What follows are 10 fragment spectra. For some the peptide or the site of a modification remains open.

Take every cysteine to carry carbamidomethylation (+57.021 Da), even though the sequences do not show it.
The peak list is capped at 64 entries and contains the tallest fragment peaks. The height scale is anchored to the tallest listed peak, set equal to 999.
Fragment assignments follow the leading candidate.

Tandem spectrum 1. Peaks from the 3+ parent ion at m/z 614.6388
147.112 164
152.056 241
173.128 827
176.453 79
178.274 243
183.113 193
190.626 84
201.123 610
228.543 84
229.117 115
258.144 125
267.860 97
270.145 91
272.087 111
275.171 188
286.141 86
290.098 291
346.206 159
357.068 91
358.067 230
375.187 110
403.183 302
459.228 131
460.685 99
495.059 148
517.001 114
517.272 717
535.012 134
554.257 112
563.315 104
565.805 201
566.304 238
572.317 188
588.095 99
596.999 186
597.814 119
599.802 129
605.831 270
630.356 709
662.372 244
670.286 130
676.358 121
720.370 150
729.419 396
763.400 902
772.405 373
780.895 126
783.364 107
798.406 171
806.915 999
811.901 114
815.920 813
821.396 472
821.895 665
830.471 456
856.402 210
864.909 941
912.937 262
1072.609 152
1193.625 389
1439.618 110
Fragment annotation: [(147.112, "y1"), (275.171, "y2"), (346.206, "y3"), (517.272, "y5"), (630.356, "y6"), (729.419, "y7"), (830.471, "y8"), (1072.609, "y10"), (720.370, "y13^2"), (821.396, "y15^2"), (864.909, "y16^2"), (201.123, "b2"), (403.183, "b4"), (258.144, "y2-17"), (772.405, "y15-98^2"), (815.920, "y16-98^2"), (856.402, "y16-17^2"), (183.113, "b2-18"), (270.145, "b3-18"), (173.128, "a2"), (375.187, "a4"), (229.117, "internal-DL"), (272.087, "internal-SSD-18"), (290.098, "internal-SSD"), (821.895, "y15^2 M+1")]
Match: ISSDLS[+79.9663]SNKTVLGNAQK
Match probability: 0.60
Close rivals: ISSDLSS[+79.9663]NKTVLGNAQK [0.40]
The doubt is over which residue is modified.

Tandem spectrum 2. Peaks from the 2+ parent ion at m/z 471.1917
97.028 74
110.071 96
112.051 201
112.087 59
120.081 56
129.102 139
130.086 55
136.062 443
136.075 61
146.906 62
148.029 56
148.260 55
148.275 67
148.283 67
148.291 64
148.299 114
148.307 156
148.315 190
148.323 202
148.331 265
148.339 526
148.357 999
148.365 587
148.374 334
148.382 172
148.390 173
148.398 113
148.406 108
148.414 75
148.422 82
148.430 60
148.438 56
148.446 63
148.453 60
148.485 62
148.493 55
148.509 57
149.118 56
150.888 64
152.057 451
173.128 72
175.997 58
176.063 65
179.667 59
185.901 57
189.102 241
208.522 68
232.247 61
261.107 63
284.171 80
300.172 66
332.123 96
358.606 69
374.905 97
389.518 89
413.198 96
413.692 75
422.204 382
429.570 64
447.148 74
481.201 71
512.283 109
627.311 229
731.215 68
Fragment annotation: no assignments
Match: unassigned

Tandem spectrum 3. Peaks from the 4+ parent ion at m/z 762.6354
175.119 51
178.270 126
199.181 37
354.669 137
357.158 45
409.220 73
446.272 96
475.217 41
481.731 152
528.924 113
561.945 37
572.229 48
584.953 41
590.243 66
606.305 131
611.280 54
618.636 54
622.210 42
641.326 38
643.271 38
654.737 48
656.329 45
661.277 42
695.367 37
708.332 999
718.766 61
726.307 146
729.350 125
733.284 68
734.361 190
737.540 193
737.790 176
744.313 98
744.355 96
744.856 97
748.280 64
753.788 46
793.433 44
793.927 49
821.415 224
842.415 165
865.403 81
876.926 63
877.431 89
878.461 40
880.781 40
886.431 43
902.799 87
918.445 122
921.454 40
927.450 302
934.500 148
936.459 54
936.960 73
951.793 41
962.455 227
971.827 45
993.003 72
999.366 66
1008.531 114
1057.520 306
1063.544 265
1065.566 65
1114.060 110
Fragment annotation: no assignments
Match: unidentified

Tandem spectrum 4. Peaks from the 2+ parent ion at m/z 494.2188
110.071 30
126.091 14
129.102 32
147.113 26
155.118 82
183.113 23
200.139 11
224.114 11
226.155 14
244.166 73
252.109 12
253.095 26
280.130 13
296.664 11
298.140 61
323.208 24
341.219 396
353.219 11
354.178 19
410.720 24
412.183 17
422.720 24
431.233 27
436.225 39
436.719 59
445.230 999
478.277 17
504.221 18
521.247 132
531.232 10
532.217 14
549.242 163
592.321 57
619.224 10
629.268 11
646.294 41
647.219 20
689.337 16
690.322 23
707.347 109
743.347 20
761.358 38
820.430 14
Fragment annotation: no assignments
Match: no peptide assigned

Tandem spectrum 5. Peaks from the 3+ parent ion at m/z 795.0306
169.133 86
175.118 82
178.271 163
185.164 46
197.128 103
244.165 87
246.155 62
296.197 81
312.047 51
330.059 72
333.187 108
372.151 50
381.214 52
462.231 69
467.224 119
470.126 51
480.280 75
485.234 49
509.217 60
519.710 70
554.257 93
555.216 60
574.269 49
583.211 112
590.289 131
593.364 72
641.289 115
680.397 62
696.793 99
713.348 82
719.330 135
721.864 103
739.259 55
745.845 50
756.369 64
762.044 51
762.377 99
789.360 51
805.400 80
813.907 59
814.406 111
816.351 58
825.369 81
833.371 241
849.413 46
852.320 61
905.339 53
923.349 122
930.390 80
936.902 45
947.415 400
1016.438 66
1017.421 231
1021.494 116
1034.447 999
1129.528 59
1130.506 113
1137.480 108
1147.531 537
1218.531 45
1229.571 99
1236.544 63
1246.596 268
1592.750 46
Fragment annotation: [(175.118, "y1"), (246.155, "y2"), (333.187, "y3"), (462.231, "y4"), (590.289, "y5"), (719.330, "y6"), (833.371, "y7"), (947.415, "y8"), (1034.447, "y9"), (1147.531, "y10"), (574.269, "y10^2"), (1246.596, "y11"), (721.864, "y13^2"), (813.907, "y15^2"), (470.126, "b4"), (583.211, "b5"), (1137.480, "b11"), (1236.544, "b12"), (816.351, "y7-17"), (930.390, "y8-17"), (1016.438, "y9-18"), (1017.421, "y9-17"), (509.217, "y9-17^2"), (1129.528, "y10-18"), (1130.506, "y10-17"), (1229.571, "y11-17"), (713.348, "y13-17^2"), (805.400, "y15-17^2"), (372.151, "b4-98"), (485.234, "b5-98"), (739.259, "b7-18"), (923.349, "b9-18"), (1218.531, "b12-18"), (555.216, "a5"), (762.377, "parent-98^3"), (789.360, "parent-17^3"), (169.133, "internal-PV-28"), (197.128, "internal-PV"), (296.197, "internal-PVV"), (381.214, "internal-PSPV"), (480.280, "internal-PSPVV"), (593.364, "internal-PSPVVL"), (814.406, "y15^2 M+1")]
Match: ST[+79.9663]SNLSSPSPVVLSNNEQESAR
Match probability: 0.40
Close rivals: STS[+79.9663]NLSSPSPVVLSNNEQESAR [0.35]; S[+79.9663]TSNLSSPSPVVLSNNEQESAR [0.20]
The doubt is over which residue is modified.

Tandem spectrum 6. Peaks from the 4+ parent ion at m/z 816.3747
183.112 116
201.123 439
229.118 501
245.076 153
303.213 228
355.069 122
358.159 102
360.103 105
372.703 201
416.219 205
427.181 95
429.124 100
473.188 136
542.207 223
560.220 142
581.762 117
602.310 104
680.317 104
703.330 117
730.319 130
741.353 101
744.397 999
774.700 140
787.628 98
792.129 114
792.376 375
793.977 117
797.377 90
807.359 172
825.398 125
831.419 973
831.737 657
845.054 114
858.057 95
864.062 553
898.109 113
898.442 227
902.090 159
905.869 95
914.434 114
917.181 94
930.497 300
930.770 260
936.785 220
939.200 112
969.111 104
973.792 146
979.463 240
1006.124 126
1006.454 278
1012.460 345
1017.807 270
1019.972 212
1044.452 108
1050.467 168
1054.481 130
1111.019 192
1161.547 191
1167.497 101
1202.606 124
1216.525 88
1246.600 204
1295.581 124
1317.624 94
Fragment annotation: [(303.213, "y2"), (744.397, "y6"), (372.703, "y6^2"), (416.219, "y7^2"), (930.497, "y8"), (1202.606, "y11"), (1317.624, "y12"), (792.376, "y14^2"), (1019.972, "y18^2"), (680.317, "y18^3"), (807.359, "y21^3"), (845.054, "y22^3"), (1295.581, "y23^2"), (864.062, "y23^3"), (930.770, "y25^3"), (969.111, "y26^3"), (1050.467, "y28^3"), (229.118, "b2"), (358.159, "b3"), (473.188, "b4"), (560.220, "b5"), (730.319, "b7"), (1216.525, "b22^2"), (1054.481, "y19-98^2"), (1111.019, "y20-98^2"), (1161.547, "y21-98^2"), (1246.600, "y23-98^2"), (542.207, "b5-18"), (825.398, "b8-18"), (201.123, "a2"), (245.076, "internal-DE"), (360.103, "internal-DED")]
Match: LDEDSIGLTLS[+79.9663]PDKDHEDGSQVSPTQDRK
Match probability: 0.99
Theoretical neutral mass: 3261.4674 Da
Backbone bonds with an ion: 16 of 28

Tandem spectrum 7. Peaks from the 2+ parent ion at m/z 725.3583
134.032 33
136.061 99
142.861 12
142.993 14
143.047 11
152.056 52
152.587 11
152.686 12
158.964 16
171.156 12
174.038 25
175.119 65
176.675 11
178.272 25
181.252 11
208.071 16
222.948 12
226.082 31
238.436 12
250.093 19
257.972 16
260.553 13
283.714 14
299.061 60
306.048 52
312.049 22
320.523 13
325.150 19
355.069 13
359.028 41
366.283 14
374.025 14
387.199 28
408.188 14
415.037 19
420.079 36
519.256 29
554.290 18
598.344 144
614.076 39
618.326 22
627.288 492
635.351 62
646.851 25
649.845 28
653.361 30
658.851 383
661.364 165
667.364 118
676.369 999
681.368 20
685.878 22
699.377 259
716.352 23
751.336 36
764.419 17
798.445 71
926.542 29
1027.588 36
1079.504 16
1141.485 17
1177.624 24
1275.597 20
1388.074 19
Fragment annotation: [(175.119, "y1"), (387.199, "y3"), (699.377, "y6"), (798.445, "y7"), (926.542, "y8"), (1027.588, "y9"), (598.344, "y11^2"), (751.336, "b7"), (1275.597, "b12"), (681.368, "y6-18"), (325.150, "b4-98"), (554.290, "b6-98"), (653.361, "b7-98"), (1177.624, "b12-98"), (676.369, "parent-98^2"), (716.352, "parent-18^2")]
Match: S[+79.9663]SPATKVPSKPDR
Match probability: 0.60
Close rivals: SS[+79.9663]PATKVPSKPDR [0.35]
The doubt is over which residue is modified.

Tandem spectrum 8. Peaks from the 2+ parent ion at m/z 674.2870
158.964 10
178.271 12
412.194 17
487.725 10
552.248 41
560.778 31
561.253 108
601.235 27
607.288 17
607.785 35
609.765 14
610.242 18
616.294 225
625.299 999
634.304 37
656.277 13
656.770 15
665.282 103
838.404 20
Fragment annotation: no assignments
Match: unknown

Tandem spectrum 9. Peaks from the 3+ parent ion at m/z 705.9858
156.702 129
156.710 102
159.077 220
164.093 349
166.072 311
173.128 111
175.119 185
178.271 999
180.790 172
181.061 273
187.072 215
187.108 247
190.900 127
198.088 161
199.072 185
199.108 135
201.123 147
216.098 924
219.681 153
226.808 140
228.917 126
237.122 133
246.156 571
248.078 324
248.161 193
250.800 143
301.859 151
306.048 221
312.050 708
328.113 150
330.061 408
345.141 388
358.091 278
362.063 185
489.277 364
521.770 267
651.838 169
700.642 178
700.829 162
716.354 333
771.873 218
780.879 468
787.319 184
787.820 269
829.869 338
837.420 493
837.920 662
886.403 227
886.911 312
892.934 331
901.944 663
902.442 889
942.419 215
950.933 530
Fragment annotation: no assignments
Match: no confident match

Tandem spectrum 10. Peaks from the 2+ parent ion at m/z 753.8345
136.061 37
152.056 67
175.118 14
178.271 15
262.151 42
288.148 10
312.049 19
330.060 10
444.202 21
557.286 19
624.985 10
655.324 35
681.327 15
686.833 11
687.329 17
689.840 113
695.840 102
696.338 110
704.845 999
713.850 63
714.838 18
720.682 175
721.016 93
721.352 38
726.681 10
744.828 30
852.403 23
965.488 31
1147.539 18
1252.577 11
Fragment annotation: [(175.118, "y1"), (262.151, "y2"), (852.403, "y8"), (965.488, "y9"), (288.148, "b2"), (1252.577, "y12-98"), (444.202, "b4-98"), (557.286, "b5-98"), (1147.539, "b11-98"), (704.845, "parent-98^2"), (744.828, "parent-18^2")]
Match: RMSS[+79.9663]ISSISSESR
Match probability: 0.55
Close rivals: RMS[+79.9663]SISSISSESR [0.40]
The doubt is over which residue is modified.

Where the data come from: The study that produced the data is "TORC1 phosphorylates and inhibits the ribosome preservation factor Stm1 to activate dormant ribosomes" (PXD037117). Species listed for the study: Saccharomyces cerevisiae and Homo sapiens. Source instrument: Orbitrap Fusion Lumos.